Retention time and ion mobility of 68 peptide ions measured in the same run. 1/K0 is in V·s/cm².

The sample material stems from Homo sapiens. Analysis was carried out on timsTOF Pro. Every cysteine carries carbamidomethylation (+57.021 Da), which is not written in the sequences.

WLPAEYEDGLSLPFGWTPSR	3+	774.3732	100.7	0.907
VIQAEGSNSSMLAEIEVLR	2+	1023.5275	79.6	1.184
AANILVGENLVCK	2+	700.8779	58.3	1.035
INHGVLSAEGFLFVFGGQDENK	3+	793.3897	89.6	0.945
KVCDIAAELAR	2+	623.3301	42.9	0.950
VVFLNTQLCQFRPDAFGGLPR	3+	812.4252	85.5	0.986
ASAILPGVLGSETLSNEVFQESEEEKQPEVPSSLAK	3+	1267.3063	87.3	1.324
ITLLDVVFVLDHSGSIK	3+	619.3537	105.0	0.935
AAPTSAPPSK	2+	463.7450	12.8	0.792
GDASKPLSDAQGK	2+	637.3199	15.1	0.939
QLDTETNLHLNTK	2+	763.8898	37.2	1.039
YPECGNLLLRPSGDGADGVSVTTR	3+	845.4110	58.0	1.005
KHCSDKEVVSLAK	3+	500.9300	14.3	0.805
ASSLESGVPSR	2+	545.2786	27.5	0.868
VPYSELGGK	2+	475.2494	30.4	0.817
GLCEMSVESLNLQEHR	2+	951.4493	56.6	1.206
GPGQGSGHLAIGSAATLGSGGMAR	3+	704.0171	46.5	1.010
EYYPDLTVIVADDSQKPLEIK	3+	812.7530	80.9	1.086
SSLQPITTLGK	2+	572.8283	46.3	0.905
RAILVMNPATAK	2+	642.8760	41.2	0.956
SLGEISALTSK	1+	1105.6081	49.6	1.208
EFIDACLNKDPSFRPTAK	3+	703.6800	50.1	0.931
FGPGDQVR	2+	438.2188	27.0	0.780
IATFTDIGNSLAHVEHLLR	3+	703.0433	86.4	0.992
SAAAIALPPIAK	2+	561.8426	58.9	0.866
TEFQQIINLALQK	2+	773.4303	87.1	1.021
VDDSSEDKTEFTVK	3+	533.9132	30.9	0.818
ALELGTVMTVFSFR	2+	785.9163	100.9	1.045
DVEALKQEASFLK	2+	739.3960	58.4	1.053
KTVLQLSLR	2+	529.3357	43.6	0.900
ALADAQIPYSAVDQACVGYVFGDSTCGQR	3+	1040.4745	83.2	1.068
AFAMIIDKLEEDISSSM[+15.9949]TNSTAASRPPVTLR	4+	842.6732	87.6	1.043
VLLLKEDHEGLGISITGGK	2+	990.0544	60.3	1.224
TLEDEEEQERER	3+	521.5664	22.2	0.817
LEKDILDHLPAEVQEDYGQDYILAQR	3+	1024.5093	78.8	1.089
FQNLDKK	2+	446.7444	4.9	0.802
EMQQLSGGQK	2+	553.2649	17.7	0.866
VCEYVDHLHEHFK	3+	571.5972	33.1	0.852
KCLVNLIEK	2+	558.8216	40.1	0.910
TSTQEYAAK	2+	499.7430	5.1	0.835
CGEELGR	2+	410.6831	13.6	0.787
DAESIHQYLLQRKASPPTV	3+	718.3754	75.5	0.913
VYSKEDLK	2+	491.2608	14.3	0.840
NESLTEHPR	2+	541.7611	12.3	0.860
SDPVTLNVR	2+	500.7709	38.5	0.836
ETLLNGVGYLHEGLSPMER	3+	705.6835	71.5	0.934
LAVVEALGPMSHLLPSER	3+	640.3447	83.3	0.842
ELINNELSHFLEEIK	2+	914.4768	91.1	1.167
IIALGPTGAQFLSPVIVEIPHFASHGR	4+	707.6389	94.9	0.974
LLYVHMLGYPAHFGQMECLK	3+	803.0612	73.1	1.012
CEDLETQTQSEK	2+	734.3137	22.5	0.974
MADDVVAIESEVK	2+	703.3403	58.4	0.997
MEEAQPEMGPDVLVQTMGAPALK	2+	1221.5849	83.9	1.321
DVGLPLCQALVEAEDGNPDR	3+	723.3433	86.0	0.955
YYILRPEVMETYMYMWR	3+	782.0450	95.0	0.932
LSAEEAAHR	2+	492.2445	14.5	0.834
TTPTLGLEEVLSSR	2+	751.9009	73.0	1.051
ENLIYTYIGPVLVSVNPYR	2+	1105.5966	103.7	1.254
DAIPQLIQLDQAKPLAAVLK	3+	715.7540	90.7	0.932
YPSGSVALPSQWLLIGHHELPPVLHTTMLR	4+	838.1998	88.0	0.995
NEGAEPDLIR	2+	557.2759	36.5	0.886
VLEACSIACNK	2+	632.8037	34.4	0.940
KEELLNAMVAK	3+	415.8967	41.0	0.761
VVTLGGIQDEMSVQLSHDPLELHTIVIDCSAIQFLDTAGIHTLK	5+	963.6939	105.0	1.157
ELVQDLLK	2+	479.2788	59.3	0.861
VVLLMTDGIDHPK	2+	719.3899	53.5	1.050
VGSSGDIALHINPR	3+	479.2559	41.2	0.832
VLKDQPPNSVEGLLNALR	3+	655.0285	77.4	0.825